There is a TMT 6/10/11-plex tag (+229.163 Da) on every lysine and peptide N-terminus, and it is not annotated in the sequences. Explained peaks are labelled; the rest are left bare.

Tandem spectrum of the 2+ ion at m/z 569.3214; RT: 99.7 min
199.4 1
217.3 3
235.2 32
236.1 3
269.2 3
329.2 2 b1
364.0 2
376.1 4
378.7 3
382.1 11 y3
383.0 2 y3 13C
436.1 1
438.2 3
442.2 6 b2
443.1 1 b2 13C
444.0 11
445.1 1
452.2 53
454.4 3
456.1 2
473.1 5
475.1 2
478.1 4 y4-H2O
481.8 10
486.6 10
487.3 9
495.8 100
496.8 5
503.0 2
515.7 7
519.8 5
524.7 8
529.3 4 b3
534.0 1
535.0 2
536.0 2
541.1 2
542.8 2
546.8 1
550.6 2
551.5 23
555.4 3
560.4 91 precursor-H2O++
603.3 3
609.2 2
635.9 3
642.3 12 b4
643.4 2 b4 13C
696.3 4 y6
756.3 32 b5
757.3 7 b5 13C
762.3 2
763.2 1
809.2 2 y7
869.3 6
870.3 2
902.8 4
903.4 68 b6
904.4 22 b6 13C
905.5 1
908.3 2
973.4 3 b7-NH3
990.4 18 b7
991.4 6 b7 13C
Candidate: VLSLNFSE
Chance of being right: 99%
Runners-up: nothing close
Modified residues: only the fixed ones
Chemical formula: C49[13C]4H85N10[15N]O16
Share of listed intensity explained: 46%
Bonds covered: 7 of 7
Source protein: Ras GTPase-activating protein-binding protein 2 (G3BP2, Q9UN86)
Species: Homo sapiens
Precursor neutral mass: 1136.628 Da
Cleavage: one end was not made by the enzyme
Residues whose order the peaks leave open: none

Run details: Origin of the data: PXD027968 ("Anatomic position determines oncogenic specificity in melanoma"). Species of origin: Homo sapiens. The sample: strain: WM3918; material: melanoma cells; genotype: CRKL overexpression; extract: anti-V5 immunoprecipitation; multiplexed groups: V5-tagged CRKL bait (6 replicates) and untagged CRKL control (5 replicates). Protease: trypsin. The peptide ions were fragmented by CID; the mass spectrometer was Orbitrap Fusion Lumos. Fragment masses are of low resolution, good to about 0.5 m/z.